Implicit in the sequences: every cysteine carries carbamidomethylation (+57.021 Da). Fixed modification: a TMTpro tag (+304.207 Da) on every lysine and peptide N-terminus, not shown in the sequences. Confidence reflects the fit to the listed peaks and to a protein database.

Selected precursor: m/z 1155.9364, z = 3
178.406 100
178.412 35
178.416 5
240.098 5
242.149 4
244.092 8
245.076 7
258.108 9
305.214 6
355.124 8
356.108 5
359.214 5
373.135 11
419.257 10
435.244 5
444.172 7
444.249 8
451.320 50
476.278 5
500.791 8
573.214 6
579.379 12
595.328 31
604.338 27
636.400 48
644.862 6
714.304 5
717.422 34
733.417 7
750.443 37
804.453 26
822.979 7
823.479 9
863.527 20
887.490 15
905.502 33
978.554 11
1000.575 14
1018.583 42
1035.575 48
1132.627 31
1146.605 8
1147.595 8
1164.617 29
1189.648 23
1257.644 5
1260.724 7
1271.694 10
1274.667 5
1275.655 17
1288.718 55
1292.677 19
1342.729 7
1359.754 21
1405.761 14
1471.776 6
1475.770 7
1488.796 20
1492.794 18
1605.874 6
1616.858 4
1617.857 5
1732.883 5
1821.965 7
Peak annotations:
y1 +K 451.320
y2 +Q 579.379
y3 +G 636.400
y4 +N 750.443
y5 +L 863.527
y6 +D 978.554
y7 +G 1035.575
y8 +E 1164.617
y9 +Q 1292.677
y10 +L 1405.761
y11 +S 1492.794
y12 +L 1605.874
b1 +N 419.257
b2 +G 476.278
b3 +Q 604.338
b4 +L 717.422
b5 +S 804.453
b6 +T 905.502
b7 +I 1018.583
b8 +N 1132.627
b9 +G 1189.648
b10 +V 1288.718
b11 +A 1359.754
b12 +E 1488.796
b13 +Q 1616.858
y4-NH3 733.417
y8-H2O 1146.605
y8-NH3 1147.595
y9-H2O 1274.667
y9-NH3 1275.655
y11-NH3 1475.770
b6-H2O 887.490
b7-H2O 1000.575
b10-NH3 1271.694
b11-NH3 1342.729
b12-NH3 1471.776
a10 1260.724
internal-EQ-H2O 240.098
internal-QL 242.149
internal-QD 244.092
internal-DE 245.076
internal-EQ 258.108
internal-EQD-H2O 355.124
internal-EQD 373.135
internal-AEQD 444.172
whole tag 305.214
b13 isotope 1617.857
Peptide: NGQLSTINGVAEQDELSLQEGDLNGQK
Probability correct: 0.99
Matched intensity: 76% | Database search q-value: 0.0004 | Species: Homo sapiens | Precursor neutral mass: 3464.787 Da | Residues the ladder does not order: D14-E15

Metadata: The sample under study is from Homo sapiens. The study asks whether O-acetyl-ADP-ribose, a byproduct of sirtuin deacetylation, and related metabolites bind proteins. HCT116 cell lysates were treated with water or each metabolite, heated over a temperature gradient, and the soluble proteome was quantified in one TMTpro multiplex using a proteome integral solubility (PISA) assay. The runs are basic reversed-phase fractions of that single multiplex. Recorded for this sample: strain: HCT116; material: cell lysate; extract: soluble fraction after 48-58 °C heat gradient; multiplexed treatments: water control, O-acetyl-ADP-ribose, ADP-ribose, nicotinamide, NAD, AMP (1 mM each). Peptides were generated by digestion with trypsin. How were the spectra acquired? On Orbitrap Fusion Lumos, using HCD.